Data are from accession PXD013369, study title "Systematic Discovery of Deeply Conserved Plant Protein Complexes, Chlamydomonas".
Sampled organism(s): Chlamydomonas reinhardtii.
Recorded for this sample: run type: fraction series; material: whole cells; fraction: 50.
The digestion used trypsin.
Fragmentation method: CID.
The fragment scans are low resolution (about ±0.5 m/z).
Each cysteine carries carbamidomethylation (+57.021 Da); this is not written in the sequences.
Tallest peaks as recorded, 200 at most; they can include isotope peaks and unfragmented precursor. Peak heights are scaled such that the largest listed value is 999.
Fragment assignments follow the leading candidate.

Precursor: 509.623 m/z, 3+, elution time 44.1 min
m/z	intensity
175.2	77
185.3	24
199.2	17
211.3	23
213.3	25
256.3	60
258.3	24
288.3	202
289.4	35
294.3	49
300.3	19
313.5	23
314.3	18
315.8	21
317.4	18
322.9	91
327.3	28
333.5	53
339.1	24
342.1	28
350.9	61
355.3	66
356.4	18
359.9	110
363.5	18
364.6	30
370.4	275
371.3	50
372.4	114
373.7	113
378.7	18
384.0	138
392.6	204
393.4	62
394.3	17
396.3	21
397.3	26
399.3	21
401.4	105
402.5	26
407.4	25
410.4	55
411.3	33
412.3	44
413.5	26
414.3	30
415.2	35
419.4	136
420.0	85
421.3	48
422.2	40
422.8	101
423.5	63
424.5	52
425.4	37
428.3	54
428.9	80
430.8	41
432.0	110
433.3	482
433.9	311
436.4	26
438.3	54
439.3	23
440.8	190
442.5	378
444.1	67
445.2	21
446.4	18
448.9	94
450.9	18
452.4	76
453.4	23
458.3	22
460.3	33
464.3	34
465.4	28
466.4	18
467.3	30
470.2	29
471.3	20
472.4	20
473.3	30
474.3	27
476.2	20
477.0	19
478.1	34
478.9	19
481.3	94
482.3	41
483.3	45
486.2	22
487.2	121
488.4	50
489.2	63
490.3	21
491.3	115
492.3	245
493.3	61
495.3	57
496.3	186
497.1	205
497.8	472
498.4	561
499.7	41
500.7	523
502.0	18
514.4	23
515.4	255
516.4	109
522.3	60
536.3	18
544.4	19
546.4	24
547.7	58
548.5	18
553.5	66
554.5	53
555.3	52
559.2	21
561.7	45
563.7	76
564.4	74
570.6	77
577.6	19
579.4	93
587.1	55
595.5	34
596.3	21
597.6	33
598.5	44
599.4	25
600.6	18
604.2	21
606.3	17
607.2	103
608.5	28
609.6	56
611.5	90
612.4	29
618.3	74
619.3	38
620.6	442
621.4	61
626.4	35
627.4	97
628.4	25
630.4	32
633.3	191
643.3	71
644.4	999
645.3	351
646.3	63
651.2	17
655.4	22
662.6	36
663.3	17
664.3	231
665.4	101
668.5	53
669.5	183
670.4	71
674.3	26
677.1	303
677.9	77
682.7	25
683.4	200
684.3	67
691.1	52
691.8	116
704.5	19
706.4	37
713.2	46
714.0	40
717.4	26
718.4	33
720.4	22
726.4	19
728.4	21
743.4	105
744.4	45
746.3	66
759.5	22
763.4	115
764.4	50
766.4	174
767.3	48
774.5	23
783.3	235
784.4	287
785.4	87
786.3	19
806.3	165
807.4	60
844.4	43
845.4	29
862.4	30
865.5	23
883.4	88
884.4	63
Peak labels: 175.2 y1+ +R, 288.3 y2+ +L, 401.4 y3+ +L, 515.4 y4+ +N, 644.4 y5+ +E, 322.9 y5++, 743.4 y6+ +V, 372.4 y6++, 422.8 y7++ +T, 487.2 y8++ +E, 579.4 y10++ +PS, 370.4 b4+, 467.3 b5+ +P, 683.4 b7+ +SE, 784.4 b8+ +T, 883.4 b9+ +V, 442.5 b9++, 620.6 b12++ +ENL, 677.1 b13++ +L, 433.3 b9-H2O++, 497.8 b10-H2O++, 611.5 b12-H2O++, 371.3 b4+ isotope, 402.5 y3+ isotope, 516.4 y4+ isotope, 645.3 y5+ isotope, 684.3 b7+ isotope, 744.4 y6+ isotope, 785.4 b8+ isotope, 884.4 b9+ isotope
Hits:
1. KGALPSETVENLLR (99%)
Molecular formula: C66H115N19O22
Calculated monoisotopic mass: 1525.8464 Da
Bonds covered: 10 of 13
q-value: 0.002
Protein: 30S ribosomal protein S16, chloroplastic (CHLRE_12g494450v5, A8JDN8)
Residues: 94-107
Neutral mass: 1525.847 Da
Order not fixed by the main ion series: K1-L4